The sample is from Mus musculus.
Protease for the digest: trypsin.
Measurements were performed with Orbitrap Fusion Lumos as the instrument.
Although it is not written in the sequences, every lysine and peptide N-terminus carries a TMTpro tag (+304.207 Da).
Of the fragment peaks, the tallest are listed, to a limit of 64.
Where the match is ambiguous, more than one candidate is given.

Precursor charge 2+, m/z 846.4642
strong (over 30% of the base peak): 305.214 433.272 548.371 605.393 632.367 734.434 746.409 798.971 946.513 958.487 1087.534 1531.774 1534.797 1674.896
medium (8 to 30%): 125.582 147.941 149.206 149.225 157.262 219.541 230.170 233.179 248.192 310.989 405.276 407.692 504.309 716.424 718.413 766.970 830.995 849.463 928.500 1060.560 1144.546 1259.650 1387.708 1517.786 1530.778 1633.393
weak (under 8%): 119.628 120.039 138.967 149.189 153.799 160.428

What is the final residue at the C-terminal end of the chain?
K = lysine.

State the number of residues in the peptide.
Residue count: 10.

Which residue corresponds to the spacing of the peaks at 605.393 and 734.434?
Here the gap is 129.041, a match for glutamate (E) with its residue mass of 129.043.

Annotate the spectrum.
{"433.272": "b(1)", "746.409": "b(4)", "946.513": "y(6)", "605.393": "y(3)", "548.371": "y(2)", "958.487": "b(6)", "632.367": "b(3)", "734.434": "y(4)", "1087.534": "b(7)", "305.214": "whole tag", "716.424": "y(4)-H2O", "1144.546": "b(8)", "504.309": "b(2)", "405.276": "a(1)", "928.500": "y(6)-H2O", "1060.560": "y(7)", "1259.650": "y(9)", "718.413": "a(4)", "849.463": "y(5)"}

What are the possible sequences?
QAQNPDEGPK
Posterior probability: 99%

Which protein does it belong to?
Adaptin ear-binding coat-associated protein 2 (Necap2, Q9D1J1), residues 138 to 147.

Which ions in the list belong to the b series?
b1, b2, b3, b4, b6, b7 and b8.

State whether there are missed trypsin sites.
None were missed.